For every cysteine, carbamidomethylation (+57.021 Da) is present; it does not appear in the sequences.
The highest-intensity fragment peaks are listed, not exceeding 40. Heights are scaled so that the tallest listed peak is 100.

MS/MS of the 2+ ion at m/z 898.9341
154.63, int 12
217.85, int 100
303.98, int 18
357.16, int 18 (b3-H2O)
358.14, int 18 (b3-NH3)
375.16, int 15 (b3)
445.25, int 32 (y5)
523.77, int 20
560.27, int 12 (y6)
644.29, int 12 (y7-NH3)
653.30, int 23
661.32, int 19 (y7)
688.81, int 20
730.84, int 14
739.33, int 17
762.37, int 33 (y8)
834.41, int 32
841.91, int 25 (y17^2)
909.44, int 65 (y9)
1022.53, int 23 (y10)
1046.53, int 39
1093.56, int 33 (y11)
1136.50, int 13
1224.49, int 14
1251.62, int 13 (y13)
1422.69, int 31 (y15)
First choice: NPYGNGTAIFTTN(+0.98)GAAAR
Conf.: 98%
Other candidates: none found
Mass error: +2.6 ppm | Share of listed intensity explained: 52% | Bond coverage: 10 of 17 | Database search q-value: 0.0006 | Protein: Methylmalonate-semialdehyde/malonate-semialdehyde dehydrogenase [acylating], mitochondrial (aldh6a1, Q6DHT4) | Measured neutral mass: 1795.854 Da | Residues the ladder does not order: P2-Y3, G4-N5, G6-T7, G14-R18

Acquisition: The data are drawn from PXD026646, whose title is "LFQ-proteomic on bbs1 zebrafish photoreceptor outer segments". Organism of origin: Danio rerio. Peptides were produced with trypsin as the protease. Spectra were acquired by HCD fragmentation; the instrument was Q Exactive HF.